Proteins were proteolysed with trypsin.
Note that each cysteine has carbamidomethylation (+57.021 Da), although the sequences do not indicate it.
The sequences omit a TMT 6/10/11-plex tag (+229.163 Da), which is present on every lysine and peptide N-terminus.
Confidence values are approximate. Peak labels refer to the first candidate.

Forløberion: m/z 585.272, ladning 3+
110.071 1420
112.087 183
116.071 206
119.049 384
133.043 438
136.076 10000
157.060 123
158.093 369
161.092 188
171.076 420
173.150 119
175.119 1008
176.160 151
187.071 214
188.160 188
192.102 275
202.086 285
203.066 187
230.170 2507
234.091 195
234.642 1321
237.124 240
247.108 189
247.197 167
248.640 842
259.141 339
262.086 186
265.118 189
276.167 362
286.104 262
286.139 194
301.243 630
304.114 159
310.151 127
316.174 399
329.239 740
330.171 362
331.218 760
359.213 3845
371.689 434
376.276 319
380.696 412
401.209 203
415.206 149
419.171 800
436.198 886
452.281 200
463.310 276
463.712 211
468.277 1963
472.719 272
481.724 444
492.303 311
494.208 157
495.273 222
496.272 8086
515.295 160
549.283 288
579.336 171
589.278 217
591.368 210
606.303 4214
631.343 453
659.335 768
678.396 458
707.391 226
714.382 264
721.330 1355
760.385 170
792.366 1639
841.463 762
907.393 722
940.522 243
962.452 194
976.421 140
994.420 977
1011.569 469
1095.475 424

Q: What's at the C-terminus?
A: Arginine, i.e. R.

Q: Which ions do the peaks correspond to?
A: 175.119 -> y1; 276.167 -> y2; 436.198 -> y3; 549.283 -> y4; 606.303 -> y5; 721.330 -> y6; 792.366 -> y7; 907.393 -> y8; 994.420 -> y9; 1095.475 -> y10; 359.213 -> b1; 496.272 -> b2; 248.640 -> b2²⁺; 659.335 -> b3; 330.171 -> b3²⁺; 760.385 -> b4; 380.696 -> b4²⁺; 481.724 -> b6²⁺; 158.093 -> y1-NH3; 259.141 -> y2-NH3; 419.171 -> y3-NH3; 589.278 -> y5-NH3; 976.421 -> y9-H2O; 371.689 -> b4-H2O²⁺; 415.206 -> b5-H2O²⁺; 472.719 -> b6-H2O²⁺; 331.218 -> a1; 468.277 -> a2; 631.343 -> a3; 187.071 -> int. DA; 203.066 -> int. SD; 234.091 -> int. CT-CO; 237.124 -> int. YT-CO; 247.108 -> int. YT-H2O; 262.086 -> int. CT; 265.118 -> int. YT; 286.104 -> int. TSD-H2O; 286.139 -> int. DGL; 304.114 -> int. TSD; 110.071 -> immonium H; 112.087 -> immonium R-NH3; 133.043 -> immonium C(cam); 136.076 -> immonium Y; 230.170 -> intact tag

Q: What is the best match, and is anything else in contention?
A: EHYTSDADGLCTR
How sure: 0.99

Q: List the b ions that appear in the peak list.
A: b1, b2, b3, b4 and b6.

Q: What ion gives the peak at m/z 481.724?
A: The signal at m/z 481.724 corresponds to b6²⁺, namely the first 6 residues (EHYTSD), charge 2+.